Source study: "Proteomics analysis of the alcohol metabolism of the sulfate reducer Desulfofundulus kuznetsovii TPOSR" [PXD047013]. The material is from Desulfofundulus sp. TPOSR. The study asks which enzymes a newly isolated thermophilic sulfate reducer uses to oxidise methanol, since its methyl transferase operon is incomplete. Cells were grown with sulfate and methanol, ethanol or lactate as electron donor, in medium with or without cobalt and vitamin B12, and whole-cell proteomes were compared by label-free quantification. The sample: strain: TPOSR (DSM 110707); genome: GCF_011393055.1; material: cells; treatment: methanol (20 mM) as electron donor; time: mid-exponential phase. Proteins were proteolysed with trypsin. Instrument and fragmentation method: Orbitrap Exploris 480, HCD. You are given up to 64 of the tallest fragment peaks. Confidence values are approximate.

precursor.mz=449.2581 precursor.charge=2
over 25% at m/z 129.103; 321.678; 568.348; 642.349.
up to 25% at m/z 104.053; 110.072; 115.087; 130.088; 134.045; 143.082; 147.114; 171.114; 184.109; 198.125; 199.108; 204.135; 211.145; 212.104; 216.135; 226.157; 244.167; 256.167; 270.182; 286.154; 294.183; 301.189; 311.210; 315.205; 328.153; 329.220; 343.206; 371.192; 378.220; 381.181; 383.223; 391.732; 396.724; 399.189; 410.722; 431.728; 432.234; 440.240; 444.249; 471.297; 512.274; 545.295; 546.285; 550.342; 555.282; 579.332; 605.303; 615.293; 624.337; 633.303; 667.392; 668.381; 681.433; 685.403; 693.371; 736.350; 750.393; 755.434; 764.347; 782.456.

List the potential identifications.
  AALPTEAPK (firm)

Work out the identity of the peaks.
y6 = 642.349 | y1-H2O = 129.103 | y6²⁺ = 321.678 | b2 = 143.082 | PTEA internal = 399.189 | y2 = 244.167 | a2 = 115.087 | y7 = 755.434 | y5 = 545.295 | LP internal = 211.145 | y7²⁺ = 378.220 | b3 = 256.167 | y3 = 315.205 | y1 = 147.114 | PT internal = 199.108 | y4 = 444.249 | y1-NH3 = 130.088 | PTE internal = 328.153 | y6-H2O = 624.337 | y2-H2O = 226.157 | PT-CO internal = 171.114

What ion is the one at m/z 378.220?
The ion y7²⁺ accounts for m/z 378.220: the last 7 residues (LPTEAPK), charge 2+.

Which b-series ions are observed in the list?
b2 and b3.

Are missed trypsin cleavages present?
The peptide contains none.

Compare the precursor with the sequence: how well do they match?
Error +5.5 ppm vs. calculated m/z 449.2556.